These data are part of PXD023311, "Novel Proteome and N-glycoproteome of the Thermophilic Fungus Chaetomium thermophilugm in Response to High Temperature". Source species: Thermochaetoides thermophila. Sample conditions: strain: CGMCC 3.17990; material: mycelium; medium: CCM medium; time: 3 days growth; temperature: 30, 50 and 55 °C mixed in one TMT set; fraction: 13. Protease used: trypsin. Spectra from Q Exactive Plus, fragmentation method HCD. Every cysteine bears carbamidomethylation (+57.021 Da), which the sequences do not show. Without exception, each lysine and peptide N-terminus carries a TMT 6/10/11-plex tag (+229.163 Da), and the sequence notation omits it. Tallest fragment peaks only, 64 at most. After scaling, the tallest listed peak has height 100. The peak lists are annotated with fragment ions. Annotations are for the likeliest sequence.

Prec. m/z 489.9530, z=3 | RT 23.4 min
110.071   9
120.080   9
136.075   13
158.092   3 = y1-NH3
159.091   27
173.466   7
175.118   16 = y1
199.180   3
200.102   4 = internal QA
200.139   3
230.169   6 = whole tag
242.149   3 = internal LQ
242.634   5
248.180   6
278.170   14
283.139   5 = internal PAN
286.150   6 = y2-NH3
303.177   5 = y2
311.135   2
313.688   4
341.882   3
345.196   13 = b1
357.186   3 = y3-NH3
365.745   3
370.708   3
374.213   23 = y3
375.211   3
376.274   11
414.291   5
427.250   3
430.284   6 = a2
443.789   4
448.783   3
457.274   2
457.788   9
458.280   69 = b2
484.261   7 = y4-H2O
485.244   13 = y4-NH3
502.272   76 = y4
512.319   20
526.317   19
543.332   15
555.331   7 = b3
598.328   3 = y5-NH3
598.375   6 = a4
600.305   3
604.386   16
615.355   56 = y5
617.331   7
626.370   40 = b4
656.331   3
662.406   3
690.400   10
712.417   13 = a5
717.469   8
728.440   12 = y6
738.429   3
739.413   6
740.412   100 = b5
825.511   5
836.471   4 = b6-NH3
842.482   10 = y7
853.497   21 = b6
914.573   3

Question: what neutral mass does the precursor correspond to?
A neutral mass of 1466.837 Da follows from (m/z − 1.00728) × 3.

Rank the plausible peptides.
DLPANLLQAQR - 99%

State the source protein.
6-phosphogluconate dehydrogenase, decarboxylating (CTHT_0060270, G0SEZ8, Chaetomium thermophilum), residues 475 to 485.

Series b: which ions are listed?
b1, b2, b3, b4, b5 and b6.

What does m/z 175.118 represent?
The peak at m/z 175.118 comes from y1, that is, the last residue (R), charge 1+.

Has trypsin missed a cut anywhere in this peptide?
Zero missed sites.